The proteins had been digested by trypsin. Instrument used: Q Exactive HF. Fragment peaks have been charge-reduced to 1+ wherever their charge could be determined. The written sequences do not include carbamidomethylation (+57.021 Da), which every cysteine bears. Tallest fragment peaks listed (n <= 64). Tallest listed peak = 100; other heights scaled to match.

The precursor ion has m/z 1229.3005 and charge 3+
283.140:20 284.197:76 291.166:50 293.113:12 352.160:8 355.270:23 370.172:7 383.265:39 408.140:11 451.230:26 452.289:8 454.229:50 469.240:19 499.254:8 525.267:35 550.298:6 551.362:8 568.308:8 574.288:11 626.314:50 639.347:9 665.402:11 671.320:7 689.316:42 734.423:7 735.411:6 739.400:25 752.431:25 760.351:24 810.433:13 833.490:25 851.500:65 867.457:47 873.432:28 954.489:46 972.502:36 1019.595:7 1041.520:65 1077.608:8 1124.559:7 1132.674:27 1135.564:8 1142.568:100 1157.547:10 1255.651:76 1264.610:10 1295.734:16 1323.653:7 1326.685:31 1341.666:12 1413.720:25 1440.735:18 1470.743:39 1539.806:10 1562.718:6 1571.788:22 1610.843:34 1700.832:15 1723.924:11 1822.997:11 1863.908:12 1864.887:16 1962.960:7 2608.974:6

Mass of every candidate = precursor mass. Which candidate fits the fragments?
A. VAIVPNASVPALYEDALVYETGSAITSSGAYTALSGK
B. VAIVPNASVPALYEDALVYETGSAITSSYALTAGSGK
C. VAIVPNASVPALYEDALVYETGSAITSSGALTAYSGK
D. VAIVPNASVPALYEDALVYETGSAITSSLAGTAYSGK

C

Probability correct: 0.99
Ions assigned:
internal PNA 283.140
b(3) 284.197
y(3) 291.166
internal YE 293.113
a(4) 355.270
internal PNAS 370.172
b(4) 383.265
internal YED 408.140
y(4) 454.229
internal PNASV 469.240
y(5) 525.267
internal PALYE 574.288
y(6) 626.314
b(7) 665.402
internal PALYED 689.316
b(8)-H2O 734.423
y(7) 739.400
b(8) 752.431
y(8) 810.433
b(9)-H2O 833.490
b(9) 851.500
y(9) 867.457
y(10) 954.489
b(11) 1019.595
y(11) 1041.520
y(12)-H2O 1124.559
b(12) 1132.674
y(12) 1142.568
y(13) 1255.651
b(13) 1295.734
y(14) 1326.685
y(15) 1413.720
y(16) 1470.743
b(15) 1539.806
y(17) 1571.788
b(16) 1610.843
y(18) 1700.832
b(17) 1723.924
b(18) 1822.997
y(19) 1863.908
y(20) 1962.960